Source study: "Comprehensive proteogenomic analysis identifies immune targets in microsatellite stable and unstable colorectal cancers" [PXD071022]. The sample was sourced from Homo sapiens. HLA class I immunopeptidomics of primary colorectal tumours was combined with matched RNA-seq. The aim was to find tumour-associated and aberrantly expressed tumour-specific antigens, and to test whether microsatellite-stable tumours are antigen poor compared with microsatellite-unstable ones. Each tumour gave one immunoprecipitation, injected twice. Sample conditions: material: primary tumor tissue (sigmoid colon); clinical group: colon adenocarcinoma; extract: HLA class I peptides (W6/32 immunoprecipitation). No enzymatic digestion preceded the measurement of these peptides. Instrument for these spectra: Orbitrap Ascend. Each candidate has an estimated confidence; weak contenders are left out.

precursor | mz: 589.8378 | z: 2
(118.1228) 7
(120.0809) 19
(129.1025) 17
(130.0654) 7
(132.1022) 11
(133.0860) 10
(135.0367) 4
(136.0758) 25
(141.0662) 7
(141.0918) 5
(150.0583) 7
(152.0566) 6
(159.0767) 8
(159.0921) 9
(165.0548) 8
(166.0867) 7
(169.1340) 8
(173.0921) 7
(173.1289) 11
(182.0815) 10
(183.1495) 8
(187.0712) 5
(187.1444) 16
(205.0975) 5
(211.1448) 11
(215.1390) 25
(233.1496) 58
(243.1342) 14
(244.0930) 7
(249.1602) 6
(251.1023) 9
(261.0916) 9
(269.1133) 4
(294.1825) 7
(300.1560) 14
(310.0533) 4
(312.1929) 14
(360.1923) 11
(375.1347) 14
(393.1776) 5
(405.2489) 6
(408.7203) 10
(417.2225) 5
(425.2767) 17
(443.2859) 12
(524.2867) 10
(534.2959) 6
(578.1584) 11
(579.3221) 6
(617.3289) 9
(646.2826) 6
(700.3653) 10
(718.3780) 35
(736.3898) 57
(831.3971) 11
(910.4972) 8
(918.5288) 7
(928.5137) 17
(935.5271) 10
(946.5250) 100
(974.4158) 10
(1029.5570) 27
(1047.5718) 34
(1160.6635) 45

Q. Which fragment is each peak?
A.
| m/z | ion |
|---|---|
| 132.1022 | y1 |
| 136.0758 | imm(Y) |
| 183.1495 | int(PL-CO) |
| 211.1448 | int(PL) |
| 215.1390 | y2-H2O |
| 233.1496 | y2 |
| 243.1342 | int(IE) |
| 294.1825 | int(TPL-H2O) |
| 300.1560 | int(TTP) |
| 312.1929 | int(TPL) |
| 405.2489 | b3 |
| 417.2225 | b7^2 |
| 425.2767 | y4-H2O |
| 443.2859 | y4 |
| 524.2867 | b9^2 |
| 534.2959 | b4 |
| 617.3289 | b5-H2O |
| 718.3780 | b6-H2O |
| 736.3898 | b6 |
| 918.5288 | a8 |
| 928.5137 | b8-H2O |
| 946.5250 | b8 |
| 1029.5570 | b9-H2O |
| 1047.5718 | b9 |

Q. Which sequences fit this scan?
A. KYIETTPLTI - 99%

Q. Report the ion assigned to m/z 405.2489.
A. Ion: b3. m/z: 405.2489. Corresponds to the first 3 residues (KYI), charge 1+.

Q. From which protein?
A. Zinc finger protein 638 (ZNF638, Q14966), residues 730 to 739.